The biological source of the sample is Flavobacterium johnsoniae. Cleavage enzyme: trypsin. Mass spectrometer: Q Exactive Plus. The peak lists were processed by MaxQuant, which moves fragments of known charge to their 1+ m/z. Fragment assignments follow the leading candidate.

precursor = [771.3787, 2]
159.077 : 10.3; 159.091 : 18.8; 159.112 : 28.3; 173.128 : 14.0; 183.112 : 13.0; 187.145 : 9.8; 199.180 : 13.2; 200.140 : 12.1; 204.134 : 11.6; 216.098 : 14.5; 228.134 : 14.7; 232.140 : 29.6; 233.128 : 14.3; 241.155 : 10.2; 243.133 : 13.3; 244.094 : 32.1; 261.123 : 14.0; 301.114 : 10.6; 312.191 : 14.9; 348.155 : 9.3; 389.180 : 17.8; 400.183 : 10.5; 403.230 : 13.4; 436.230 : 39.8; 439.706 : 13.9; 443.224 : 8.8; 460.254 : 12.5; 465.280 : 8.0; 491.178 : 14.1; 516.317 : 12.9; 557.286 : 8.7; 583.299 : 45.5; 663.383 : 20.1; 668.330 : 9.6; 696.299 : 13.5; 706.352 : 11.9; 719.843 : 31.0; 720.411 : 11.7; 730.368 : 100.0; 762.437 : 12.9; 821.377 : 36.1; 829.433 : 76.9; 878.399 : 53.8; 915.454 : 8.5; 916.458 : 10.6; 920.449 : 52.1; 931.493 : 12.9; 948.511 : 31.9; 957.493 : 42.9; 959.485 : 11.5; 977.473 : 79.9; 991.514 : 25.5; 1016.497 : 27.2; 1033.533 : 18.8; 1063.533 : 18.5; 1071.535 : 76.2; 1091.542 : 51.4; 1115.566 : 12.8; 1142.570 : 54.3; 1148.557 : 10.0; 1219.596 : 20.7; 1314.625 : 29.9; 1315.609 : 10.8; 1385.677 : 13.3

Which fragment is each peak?
  232.140 y2 +GR
  436.230 y4 +GF
  583.299 y5 +F
  730.368 y6 +F
  829.433 y7 +V
  957.493 y8 +Q
  1071.535 y9 +N
  1142.570 y10 +A
  1314.625 y11 +D(cam)
  228.134 b3 +GVA
  400.183 b4 +D(cam)
  696.299 b7-NH3
  200.140 a3

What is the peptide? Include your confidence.
GVAD(cam)ANQVFFGFGR (prob. 90%)

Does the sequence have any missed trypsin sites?
No.

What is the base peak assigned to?
The peak at m/z 730.368 is assigned to y6, which represents the last 6 residues (FFGFGR), charge 1+.

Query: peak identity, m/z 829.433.
Identity of m/z 829.433: y7 - the last 7 residues (VFFGFGR), charge 1+.

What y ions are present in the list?
y2, y4, y5, y6, y7, y8, y9, y10 and y11.